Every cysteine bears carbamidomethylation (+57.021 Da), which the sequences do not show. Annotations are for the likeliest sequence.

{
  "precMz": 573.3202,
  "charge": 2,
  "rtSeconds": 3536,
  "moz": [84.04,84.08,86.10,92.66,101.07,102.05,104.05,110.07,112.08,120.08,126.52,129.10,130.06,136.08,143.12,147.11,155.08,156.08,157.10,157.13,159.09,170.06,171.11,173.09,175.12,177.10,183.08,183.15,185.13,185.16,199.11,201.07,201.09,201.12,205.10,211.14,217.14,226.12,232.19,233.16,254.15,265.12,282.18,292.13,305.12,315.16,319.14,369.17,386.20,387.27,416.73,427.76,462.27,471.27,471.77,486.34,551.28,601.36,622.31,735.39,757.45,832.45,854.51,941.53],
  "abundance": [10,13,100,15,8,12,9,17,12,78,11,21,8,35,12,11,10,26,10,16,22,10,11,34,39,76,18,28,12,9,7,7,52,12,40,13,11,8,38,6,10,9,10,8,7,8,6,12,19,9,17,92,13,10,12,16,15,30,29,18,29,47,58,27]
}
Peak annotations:
y1 +R: 175.12
y3 +LV: 387.27
y4 +V: 486.34
y5 +D: 601.36
y6 +K[Formyl]: 757.45
y7 +P: 854.51
y7^2+: 427.76
y8 +S: 941.53
y8^2+: 471.27
b2 +GF: 205.10
b3 +S: 292.13
y8-18^2+: 462.27
a2: 177.10
int PK[Formyl]: 254.15
int PK[Formyl]D: 369.17
imm(L/I): 86.10
imm(F): 120.08
y8^2+ isotope: 471.77
Top candidate: GFSPK[Formyl]DVLVR, probable
PTMs: formylation on K5 | Precursor mass error: +1.6 ppm | Cleavages seen: 7 of 9 | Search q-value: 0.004 | Neutral mass: 1144.626 Da

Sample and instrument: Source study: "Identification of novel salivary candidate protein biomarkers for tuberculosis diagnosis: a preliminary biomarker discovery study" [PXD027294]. The biological source of the sample is Homo sapiens. Recorded for this sample: material: saliva. The peptides come from proteins digested with trypsin. Recorded with HCD fragmentation (instrument: Q Exactive).